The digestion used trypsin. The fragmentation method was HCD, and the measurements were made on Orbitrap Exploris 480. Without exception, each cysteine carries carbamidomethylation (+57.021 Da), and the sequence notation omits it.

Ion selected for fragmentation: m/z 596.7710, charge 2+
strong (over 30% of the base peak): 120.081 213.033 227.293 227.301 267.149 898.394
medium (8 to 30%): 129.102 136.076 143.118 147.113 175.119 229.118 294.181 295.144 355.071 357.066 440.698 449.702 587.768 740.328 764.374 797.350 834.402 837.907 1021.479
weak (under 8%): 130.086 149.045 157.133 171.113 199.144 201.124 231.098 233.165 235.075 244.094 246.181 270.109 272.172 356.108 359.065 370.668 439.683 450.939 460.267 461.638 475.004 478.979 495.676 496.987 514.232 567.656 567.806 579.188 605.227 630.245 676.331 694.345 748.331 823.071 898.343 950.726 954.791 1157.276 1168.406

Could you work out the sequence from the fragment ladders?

Precursor m/z = 596.7710, charge = 2+, neutral mass = 1191.527 Da.

y series, reading in from the C-terminus, initial value water plus a proton (19.018):
y1 147.113: +128.095 = K
y2 294.181: +147.068 = F
y(n) 740.328: +446.147 = a stretch that the mass alone does not identify
y(n) 797.350: +57.022 = G
y(n) 898.394: +101.044 = T
Gap from the last y ion to MH+: 294.14 = possibly F + F

The steps fix <gap 294.14>TG<gap 446.147>FK, where a mass stands for residues that they leave open.

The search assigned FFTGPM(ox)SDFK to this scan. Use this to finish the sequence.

Gap 294.14 -> FF (294.137)
Gap 446.147 -> PM(ox)SD (446.147)
The whole peptide comes to 1191.527 Da, against 1191.527 measured.

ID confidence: 0.99
Fragment annotation: 147.113 y(1); 294.181 y(2); 740.328 y(6); 370.668 y(6)^2; 797.350 y(7); 898.394 y(8); 449.702 y(8)^2; 295.144 b(2); 129.102 y(1)-18; 130.086 y(1)-17; 676.331 y(6)-64; 834.402 y(8)-64; 440.698 y(8)-18^2; 514.232 y(9)-18^2; 267.149 a(2); 587.768 prec-18^2; 120.081 imm. F